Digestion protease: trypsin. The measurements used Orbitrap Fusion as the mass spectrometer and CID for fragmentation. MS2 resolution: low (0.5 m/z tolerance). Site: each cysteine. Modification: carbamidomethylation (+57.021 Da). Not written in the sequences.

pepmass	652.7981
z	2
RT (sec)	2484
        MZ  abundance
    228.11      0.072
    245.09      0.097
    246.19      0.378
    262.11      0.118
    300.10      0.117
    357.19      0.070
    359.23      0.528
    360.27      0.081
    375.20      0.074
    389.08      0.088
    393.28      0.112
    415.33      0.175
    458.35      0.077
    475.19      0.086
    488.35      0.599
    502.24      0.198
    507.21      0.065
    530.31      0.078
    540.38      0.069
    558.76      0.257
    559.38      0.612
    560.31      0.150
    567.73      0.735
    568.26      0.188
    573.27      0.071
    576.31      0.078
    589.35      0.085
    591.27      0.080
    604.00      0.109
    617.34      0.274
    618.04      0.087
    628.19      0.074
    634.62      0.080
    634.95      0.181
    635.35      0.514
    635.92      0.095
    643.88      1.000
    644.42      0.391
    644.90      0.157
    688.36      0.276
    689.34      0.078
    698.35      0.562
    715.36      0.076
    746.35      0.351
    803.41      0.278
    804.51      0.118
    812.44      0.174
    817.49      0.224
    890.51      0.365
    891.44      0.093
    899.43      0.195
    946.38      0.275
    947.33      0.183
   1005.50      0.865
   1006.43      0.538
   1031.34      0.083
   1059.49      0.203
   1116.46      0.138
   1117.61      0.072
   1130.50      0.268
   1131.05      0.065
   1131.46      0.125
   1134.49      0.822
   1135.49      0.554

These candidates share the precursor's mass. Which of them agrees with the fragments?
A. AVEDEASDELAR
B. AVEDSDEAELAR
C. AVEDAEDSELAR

AVEDSDEAELAR, choice B. Matched b and y ions per candidate: 14 for A, 19 for B and 14 for C.

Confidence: 99%
Fragment annotation: 643.88 precursor-H2O++ | 1005.50 y9+ | 1134.49 y10+ | 567.73 y10++ | 559.38 y5+ | 488.35 y4+ | 1135.49 y10+ iso1 | 1006.43 y9+ iso1 | 359.23 y3+ | 246.19 y2+ | 890.51 y8+ | 746.35 b7+ | 803.41 y7+ | 688.36 y6+ | 946.38 b9+ | 617.34 b6+ or y11++ | 1130.50 b11+ | 817.49 b8+ | 1059.49 b10+ | 502.24 b5+ | 947.33 b9+ iso1 | 415.33 b4+ | 560.31 y5+ iso1 | 804.51 y7+ iso1 | 300.10 b3+ | 891.44 y8+ iso1 | 360.27 y3+ iso1 | 689.34 y6+ iso1 | 228.11 y2-H2O+